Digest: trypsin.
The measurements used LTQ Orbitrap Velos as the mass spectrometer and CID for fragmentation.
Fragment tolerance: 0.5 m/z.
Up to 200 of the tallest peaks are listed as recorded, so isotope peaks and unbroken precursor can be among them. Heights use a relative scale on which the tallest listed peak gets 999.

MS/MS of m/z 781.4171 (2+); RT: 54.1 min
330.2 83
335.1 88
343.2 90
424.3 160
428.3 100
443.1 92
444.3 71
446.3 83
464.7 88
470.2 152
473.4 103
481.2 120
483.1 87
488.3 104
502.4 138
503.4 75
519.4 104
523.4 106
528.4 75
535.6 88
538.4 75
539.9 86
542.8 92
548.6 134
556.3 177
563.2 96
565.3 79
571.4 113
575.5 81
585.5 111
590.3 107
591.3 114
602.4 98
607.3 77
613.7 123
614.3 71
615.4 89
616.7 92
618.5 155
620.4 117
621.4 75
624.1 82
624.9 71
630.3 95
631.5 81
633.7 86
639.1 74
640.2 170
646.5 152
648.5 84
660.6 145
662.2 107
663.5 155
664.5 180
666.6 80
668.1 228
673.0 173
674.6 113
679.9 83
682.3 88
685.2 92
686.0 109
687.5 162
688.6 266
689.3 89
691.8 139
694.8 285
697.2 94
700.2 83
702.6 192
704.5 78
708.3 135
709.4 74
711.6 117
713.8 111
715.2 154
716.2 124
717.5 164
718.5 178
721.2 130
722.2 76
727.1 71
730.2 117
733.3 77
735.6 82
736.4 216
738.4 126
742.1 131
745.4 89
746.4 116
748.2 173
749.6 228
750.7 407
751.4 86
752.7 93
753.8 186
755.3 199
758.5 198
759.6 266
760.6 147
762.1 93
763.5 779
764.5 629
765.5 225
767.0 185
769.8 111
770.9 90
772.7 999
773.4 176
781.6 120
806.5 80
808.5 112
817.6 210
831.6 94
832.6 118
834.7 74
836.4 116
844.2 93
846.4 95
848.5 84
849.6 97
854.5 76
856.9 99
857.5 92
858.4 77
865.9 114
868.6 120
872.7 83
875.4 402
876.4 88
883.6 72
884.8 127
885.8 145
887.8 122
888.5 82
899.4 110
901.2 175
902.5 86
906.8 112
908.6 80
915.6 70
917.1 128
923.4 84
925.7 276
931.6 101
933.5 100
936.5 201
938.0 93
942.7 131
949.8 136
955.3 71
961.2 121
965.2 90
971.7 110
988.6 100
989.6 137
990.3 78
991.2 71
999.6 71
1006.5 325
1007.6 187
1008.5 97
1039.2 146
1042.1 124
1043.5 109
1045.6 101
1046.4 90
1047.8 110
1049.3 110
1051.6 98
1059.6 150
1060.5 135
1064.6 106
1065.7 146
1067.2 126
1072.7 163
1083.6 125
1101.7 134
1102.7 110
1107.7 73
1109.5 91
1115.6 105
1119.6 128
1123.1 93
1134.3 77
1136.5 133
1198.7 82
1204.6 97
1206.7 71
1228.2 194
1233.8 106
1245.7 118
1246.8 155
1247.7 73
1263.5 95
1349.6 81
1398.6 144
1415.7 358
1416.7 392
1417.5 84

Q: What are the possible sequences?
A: {"DTIIIMTSNAGQGIK": "almost certain"}

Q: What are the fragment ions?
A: 330.2 = b3, 443.1 = b4, 502.4 = y5, 528.4 = a5, 538.4 = b5-H2O, 556.3 = b5, 687.5 = b6 or y7, 772.7 = p-H2O++, 875.4 = y9, 876.4 = y9 isotope, 1006.5 = y10, 1007.6 = y10 isotope, 1119.6 = y11, 1415.7 = b14, 1416.7 = b14 isotope

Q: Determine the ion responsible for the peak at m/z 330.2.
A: Identity of m/z 330.2: b3 - the first 3 residues (DTI), charge 1+.